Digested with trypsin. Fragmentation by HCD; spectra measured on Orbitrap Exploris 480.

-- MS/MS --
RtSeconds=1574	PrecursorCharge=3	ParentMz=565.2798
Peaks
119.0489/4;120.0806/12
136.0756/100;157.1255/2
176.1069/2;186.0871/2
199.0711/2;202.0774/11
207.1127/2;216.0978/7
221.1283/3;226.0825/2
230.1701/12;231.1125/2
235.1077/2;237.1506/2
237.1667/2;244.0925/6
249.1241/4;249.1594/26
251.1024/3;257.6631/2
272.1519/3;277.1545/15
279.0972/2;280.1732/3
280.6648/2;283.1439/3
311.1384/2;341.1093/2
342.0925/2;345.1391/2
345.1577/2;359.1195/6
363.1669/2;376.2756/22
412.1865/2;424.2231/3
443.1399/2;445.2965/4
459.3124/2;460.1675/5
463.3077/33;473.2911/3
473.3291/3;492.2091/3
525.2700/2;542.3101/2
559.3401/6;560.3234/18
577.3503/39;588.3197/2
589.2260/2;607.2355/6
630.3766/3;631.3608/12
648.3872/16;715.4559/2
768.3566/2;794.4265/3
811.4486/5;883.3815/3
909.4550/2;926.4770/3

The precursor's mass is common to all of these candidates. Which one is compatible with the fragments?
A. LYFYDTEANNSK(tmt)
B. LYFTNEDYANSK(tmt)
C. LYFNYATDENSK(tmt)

B, namely LYFTNEDYANSK(tmt). Compare the matched b and y ions: 5 for A, 11 for B and 5 for C.

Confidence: 99%
Peaks accounted for: 120.08 is F immonium | 136.08 is Y immonium | 186.09 is int AN | 207.11 is int YA-CO | 216.10 is int TN | 221.13 is int FT-CO | 226.08 is int NE-H2O | 230.17 is whole tag | 231.11 is int FT-H2O | 235.11 is int YA | 244.09 is int NE | 249.12 is int FT | 249.16 is a2 | 251.10 is int DY-CO | 277.15 is b2 | 279.10 is int DY | 280.17 is y3-H2O++ | 280.66 is y3-NH3++ | 283.14 is int YF-CO | 311.14 is int YF | 341.11 is int NED-H2O | 345.14 is int TNE | 345.16 is int FTN-H2O | 359.12 is int NED | 363.17 is int FTN | 376.28 is y1 | 412.19 is int YFT | 424.22 is b3 | 445.30 is y2-H2O | 460.17 is int TNED | 463.31 is y2 | 492.21 is int FTNE | 525.27 is b4 | 559.34 is y3-H2O | 560.32 is y3-NH3 | 577.35 is y3 | 630.38 is y4-H2O | 631.36 is y4-NH3 | 648.39 is y4 | 768.36 is b6 | 794.43 is y5-NH3 | 811.45 is y5 | 883.38 is b7 | 909.46 is y6-NH3 | 926.48 is y6